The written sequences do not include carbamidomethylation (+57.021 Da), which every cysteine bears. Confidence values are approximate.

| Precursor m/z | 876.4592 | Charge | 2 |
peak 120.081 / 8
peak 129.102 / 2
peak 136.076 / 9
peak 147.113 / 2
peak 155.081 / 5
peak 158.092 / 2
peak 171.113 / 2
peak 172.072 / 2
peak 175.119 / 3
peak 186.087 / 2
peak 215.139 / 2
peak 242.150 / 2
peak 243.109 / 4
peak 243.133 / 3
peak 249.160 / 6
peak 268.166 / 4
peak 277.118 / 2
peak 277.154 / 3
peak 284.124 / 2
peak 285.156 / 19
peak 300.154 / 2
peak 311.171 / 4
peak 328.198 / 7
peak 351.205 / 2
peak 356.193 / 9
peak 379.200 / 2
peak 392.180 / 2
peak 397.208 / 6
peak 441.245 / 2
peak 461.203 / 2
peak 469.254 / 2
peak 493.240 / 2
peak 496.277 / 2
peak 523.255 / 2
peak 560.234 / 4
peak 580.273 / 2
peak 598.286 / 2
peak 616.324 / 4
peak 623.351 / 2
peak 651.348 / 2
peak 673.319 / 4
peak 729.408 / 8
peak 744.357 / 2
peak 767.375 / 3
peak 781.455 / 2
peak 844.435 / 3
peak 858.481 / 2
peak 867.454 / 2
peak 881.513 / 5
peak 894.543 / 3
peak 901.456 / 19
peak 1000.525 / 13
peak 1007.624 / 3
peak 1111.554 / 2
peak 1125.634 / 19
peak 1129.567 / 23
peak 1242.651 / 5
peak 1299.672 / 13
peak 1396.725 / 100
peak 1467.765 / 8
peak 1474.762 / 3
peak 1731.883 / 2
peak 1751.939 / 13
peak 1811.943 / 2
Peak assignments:
ion	m/z
y1	175.119
y3	469.254
y4	616.324
y5	729.408
y6	844.435
y7	901.456
y8	1000.525
y9	1129.567
y10	1242.651
y11	1299.672
y12	1396.725
y13	1467.765
b2	171.113
b3	285.156
b4	356.193
b7	623.351
y1-NH3	158.092
y9-H2O	1111.554
b6-NH3	493.240
a4	328.198
p-H2O 2+	867.454
internal PG	155.081
internal GN	172.072
internal NA	186.087
internal IE-CO	215.139
internal GNA	243.109
internal IE	243.133
internal PGI	268.166
internal GIE	300.154
internal PGIE	397.208
internal PGIEV	496.277
internal DIFF	523.255
Imm-F	120.081
Top candidate: IGNAPGIEVGDIFFFR (firm)
Modified residues: none
Formula: C83H122N20O22
Mass error: -0.2 ppm
Explained intensity: 71%
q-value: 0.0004

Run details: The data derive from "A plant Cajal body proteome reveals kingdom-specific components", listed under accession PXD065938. Sampled organism(s): Nicotiana benthamiana. Conditions of this sample: material: leaf nuclear fractions and isolated Cajal bodies; extract: fluorescence-activated sorted nuclei and particles, crosslink reversed; method: label-free, Orbitrap Exploris 480, top20 HCD; pooled peak list. Protein digestion was performed with trypsin. Fragments with a clear isotope pattern were recalculated as singly charged ions.